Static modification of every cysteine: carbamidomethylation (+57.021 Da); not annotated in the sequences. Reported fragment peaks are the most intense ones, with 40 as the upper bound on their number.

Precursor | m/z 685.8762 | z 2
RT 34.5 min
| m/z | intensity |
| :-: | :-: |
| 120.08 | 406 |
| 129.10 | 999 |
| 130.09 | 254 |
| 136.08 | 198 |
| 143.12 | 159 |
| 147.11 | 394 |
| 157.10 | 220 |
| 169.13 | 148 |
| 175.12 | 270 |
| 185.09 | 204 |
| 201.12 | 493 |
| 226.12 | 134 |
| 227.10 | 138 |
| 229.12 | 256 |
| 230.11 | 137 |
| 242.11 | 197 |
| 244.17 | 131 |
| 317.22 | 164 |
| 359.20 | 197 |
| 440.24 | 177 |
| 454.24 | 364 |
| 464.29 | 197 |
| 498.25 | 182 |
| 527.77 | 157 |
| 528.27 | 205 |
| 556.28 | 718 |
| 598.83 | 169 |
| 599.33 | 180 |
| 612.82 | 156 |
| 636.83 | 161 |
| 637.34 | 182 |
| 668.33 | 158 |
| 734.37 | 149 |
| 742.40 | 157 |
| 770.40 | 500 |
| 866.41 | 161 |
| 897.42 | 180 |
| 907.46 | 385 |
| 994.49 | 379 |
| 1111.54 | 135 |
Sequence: IREEIEHFGIK
Probability correct: 99%
Monoisotopic mass: 1369.7354 Da; Precursor error: +1.8 ppm; Intensity explained: 50%; Protein match: Septin-4 (Septin4, P28661); Location: 306-316; Measured neutral mass: 1369.738 Da; Order not shown by the fragments: I1-E4, I5-E6
Peak identities: 120.08 -> imm(F); 129.10 -> y1-H2O; 130.09 -> y1-NH3; 147.11 -> y1; 317.22 -> y3; 454.24 -> b7++; 464.29 -> y4; 527.77 -> b8++; 528.27 -> b4; 556.28 -> b9++; 612.82 -> b10++; 770.40 -> b6; 907.46 -> b7; 1111.54 -> b9

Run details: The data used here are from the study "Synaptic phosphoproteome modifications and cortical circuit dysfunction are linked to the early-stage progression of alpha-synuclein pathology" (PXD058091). Sampled organism(s): Mus musculus. Conditions of this sample: strain: C57; material: sensorimotor cortex homogenate; treatment: alpha-synuclein preformed fibrils; time: 3 months post-injection; extract: phosphopeptide enrichment (PolyMAC). Proteins were digested with trypsin. Fragmentation: HCD; instrument: Orbitrap Fusion Lumos.